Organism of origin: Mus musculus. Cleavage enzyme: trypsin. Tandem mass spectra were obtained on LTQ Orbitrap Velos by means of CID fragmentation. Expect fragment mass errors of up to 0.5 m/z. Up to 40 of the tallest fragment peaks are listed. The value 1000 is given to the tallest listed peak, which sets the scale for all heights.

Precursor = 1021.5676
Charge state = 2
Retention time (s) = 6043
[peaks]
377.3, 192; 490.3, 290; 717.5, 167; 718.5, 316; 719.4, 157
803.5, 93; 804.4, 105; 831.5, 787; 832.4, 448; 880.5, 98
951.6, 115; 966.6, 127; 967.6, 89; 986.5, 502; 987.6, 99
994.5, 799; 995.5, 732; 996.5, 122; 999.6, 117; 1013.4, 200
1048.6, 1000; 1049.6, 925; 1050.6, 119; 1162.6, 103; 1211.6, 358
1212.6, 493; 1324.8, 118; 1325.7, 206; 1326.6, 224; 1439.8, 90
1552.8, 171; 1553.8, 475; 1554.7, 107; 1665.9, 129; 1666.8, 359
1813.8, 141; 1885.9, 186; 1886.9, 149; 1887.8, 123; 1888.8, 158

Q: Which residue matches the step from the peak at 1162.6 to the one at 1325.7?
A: Between the peaks lies a gap of 163.1, matching tyrosine (Y), for which the residue mass is 163.1.

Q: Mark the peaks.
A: 377.3: b1+ | 490.3: y2+ or b2+ | 717.5: y4+ | 718.5: b3+ | 719.4: b3+ isotope | 803.5: a4+ | 831.5: b4+ | 832.4: b4+ isotope | 880.5: y5+ | 951.6: y6+ | 966.6: a5+ | 994.5: b5+ | 1048.6: y7+ | 1162.6: b7+ | 1211.6: y8+ | 1324.8: y9+ | 1325.7: b8+ | 1552.8: y10+ or b10+ | 1665.9: y11+ | 1666.8: b11+

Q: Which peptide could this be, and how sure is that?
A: [+229.1629]-FIC[+125.0477]IYPAYLNNK[+229.1629]
Certainty: 99%